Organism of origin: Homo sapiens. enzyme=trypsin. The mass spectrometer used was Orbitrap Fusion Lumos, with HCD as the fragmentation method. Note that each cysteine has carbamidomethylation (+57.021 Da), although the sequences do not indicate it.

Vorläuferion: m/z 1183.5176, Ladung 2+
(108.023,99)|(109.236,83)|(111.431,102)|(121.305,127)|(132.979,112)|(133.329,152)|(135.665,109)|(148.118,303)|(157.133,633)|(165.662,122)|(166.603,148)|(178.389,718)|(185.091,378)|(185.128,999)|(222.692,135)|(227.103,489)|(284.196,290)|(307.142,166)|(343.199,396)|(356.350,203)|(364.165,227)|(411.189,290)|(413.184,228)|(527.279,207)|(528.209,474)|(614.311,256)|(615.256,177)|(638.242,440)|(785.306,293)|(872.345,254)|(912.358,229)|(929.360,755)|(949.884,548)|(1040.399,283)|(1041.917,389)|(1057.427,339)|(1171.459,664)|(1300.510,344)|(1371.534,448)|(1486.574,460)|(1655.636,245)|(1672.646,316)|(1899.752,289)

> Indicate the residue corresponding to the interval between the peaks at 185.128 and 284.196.
The residue matching the gap of 99.068 is valine (V), residue mass 99.068.

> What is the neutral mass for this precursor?
2365.021 Da, the result of (m/z minus 1.00728) times 2.

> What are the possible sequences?
1. AIVPSPEWDAENQGSFCNGCK, 0.99

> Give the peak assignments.
185.128 b2
929.360 y8
1171.459 y10
157.133 a2
949.884 y16^2
227.103 internal PE
528.209 internal PEWD
1486.574 y13
1371.534 y12
638.242 y5
1041.917 y18^2
185.091 internal PS
1300.510 y11
1057.427 y9
1672.646 y14
785.306 y6
284.196 b3
411.189 internal PSPE
1040.399 y9-17
872.345 y7
1655.636 y14-17
413.184 internal PEW
364.165 y3
307.142 y2

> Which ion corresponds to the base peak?
The identity of the m/z 185.128 peak is b2: the first 2 residues (AI), charge 1+.

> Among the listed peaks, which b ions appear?
b2 and b3.

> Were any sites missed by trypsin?
The peptide contains none.

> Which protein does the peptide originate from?
Proactivator polypeptide-like 1 (PSAPL1, Q6NUJ1), residues 380 to 400.